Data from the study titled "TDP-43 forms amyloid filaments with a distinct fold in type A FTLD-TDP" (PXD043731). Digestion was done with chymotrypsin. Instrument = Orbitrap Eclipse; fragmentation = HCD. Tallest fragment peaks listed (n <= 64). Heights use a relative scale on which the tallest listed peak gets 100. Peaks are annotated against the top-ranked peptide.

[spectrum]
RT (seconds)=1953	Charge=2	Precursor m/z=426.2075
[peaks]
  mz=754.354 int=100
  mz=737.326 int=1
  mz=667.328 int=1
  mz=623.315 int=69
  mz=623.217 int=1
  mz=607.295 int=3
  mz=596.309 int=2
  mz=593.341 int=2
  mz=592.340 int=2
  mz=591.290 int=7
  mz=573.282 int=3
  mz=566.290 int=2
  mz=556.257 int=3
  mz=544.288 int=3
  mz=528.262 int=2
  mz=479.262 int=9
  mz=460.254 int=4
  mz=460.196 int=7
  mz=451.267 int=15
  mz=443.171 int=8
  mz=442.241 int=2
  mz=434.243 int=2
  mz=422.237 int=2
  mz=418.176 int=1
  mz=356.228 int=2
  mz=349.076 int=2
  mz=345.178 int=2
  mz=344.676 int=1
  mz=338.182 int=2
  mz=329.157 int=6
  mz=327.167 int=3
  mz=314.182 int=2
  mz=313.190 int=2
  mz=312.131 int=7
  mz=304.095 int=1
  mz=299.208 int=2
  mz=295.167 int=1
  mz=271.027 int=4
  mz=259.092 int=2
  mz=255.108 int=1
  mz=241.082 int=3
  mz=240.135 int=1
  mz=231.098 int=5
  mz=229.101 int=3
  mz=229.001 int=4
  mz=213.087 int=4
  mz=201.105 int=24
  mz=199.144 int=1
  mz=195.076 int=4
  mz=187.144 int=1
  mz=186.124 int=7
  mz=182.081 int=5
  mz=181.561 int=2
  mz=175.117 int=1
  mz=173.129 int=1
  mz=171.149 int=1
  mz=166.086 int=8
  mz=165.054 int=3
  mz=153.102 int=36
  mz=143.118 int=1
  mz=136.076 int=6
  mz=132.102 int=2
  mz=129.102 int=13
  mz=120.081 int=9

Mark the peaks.
182.081 -> y1 +Y, 295.167 -> y2 +L, 451.267 -> y3 +R, 566.290 -> y4 +D, 623.315 -> y5 +G, 754.354 -> y6 +M, 229.101 -> b2 +PM, 434.243 -> y3-NH3, 737.326 -> y6-NH3, 201.105 -> a2, 304.095 -> int. MGD, 329.157 -> int. GDR, 442.241 -> int. GDRL, 460.196 -> int. MGDR, 136.076 -> imm. Y

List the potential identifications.
PMGDRLY
Match probability: 0.99
Lower-ranked matches: none found

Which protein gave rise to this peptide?
Proteasome subunit beta type-3 (PSMB3, P49720), residues 44 to 50.